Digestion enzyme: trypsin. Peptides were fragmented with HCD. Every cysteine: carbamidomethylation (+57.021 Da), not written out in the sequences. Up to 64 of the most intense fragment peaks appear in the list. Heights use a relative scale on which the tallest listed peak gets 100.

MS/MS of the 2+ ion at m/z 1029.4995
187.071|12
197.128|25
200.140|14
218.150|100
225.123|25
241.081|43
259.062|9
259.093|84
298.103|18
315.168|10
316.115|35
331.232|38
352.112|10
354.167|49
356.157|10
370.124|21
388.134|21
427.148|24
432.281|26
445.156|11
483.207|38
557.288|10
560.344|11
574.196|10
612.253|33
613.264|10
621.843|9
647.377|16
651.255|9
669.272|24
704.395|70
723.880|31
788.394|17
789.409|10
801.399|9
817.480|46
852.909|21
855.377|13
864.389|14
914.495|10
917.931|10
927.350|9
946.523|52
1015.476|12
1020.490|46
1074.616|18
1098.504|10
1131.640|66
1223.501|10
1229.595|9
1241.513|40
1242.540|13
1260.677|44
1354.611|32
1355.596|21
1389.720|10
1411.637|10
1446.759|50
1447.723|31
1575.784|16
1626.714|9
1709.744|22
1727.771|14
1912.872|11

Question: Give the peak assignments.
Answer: {"218.150": "y2+", "331.232": "y3+", "432.281": "y4+", "560.344": "y5+", "647.377": "y6+", "704.395": "y7+", "817.480": "y8+", "946.523": "y9+", "1074.616": "y10+", "1131.640": "y11+", "1260.677": "y12+", "1389.720": "y13+", "1446.759": "y14+", "723.880": "y14++", "1575.784": "y15+", "788.394": "y15++", "852.909": "y16++", "225.123": "b2+", "354.167": "b3+", "483.207": "b4+", "612.253": "b5+", "669.272": "b6+", "927.350": "b8+", "1241.513": "b11+", "1354.611": "b12+", "1411.637": "b13+", "1626.714": "b15+", "1727.771": "b16+", "864.389": "b16++", "200.140": "y2-H2O+", "621.843": "y12-H2O++", "651.255": "b6-H2O+", "1223.501": "b11-H2O+", "1709.744": "b16-H2O+", "855.377": "b16-H2O++", "197.128": "a2+", "1020.490": "precursor-H2O++", "187.071": "EG internal", "241.081": "EE-H2O internal", "259.093": "EE internal", "298.103": "EEG-H2O internal", "315.168": "EGK internal", "316.115": "EEG internal", "370.124": "EEE-H2O internal", "388.134": "EEE internal", "445.156": "EEEG internal"}

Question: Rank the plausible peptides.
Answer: [Gln->pyro-Glu]-QIEEEGEEGKELGSQTIAK [0.99]

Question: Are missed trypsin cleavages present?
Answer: Yes, 1: after K10.